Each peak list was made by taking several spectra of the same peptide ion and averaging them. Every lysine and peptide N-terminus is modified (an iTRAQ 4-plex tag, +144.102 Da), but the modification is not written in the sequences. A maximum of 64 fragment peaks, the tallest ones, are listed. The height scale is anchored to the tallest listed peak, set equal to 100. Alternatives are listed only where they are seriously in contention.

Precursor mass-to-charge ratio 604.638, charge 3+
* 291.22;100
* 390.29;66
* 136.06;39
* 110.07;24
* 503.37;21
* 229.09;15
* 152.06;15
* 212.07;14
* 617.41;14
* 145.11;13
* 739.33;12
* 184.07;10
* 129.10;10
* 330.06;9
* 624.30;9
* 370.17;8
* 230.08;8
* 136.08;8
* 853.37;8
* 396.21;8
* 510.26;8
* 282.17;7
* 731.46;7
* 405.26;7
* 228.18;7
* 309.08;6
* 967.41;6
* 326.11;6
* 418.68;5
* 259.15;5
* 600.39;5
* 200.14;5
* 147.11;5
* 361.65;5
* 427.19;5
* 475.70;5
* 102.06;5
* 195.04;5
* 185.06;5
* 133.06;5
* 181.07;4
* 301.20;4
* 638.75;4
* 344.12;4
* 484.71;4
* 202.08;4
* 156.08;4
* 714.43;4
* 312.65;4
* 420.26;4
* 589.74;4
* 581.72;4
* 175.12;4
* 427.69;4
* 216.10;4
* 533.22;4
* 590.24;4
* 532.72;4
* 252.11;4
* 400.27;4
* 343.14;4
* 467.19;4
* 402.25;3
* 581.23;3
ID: HNNNDNNNNNLVK 99%
Mods: only the fixed ones | Elemental formula: C67[13C]6H118N26[15N]2O26 | Monoisotopic mass: 1810.8914 Da | Matched intensity: 65% | Stretches of unproven order: none
Explained peaks:
ion	m/z
H immonium	110.07
intact tag	145.11
internal ND-CO	202.08
internal NN	229.09
internal ND	230.08
b(1)	282.17
y(1)	291.22
b(4) 2+	312.65
internal NNN	343.14
internal NND	344.12
b(5)-NH3 2+	361.65
b(5) 2+	370.17
y(2)	390.29
b(2)	396.21
b(6)-NH3 2+	418.68
b(6) 2+	427.19
b(6) 2+ M+1	427.69
b(7)-NH3 2+	475.70
y(3)	503.37
b(3)	510.26
b(8)-NH3 2+	532.72
b(8)-NH3 2+ M+1	533.22
b(9)-NH3 2+	589.74
b(9)-NH3 2+ M+1	590.24
y(4)-NH3	600.39
y(4)	617.41
b(4)	624.30
y(5)-NH3	714.43
y(5)	731.46
b(5)	739.33
b(6)	853.37
b(7)	967.41

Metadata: Sample species: Plasmodium falciparum. Fragmentation was carried out by HCD.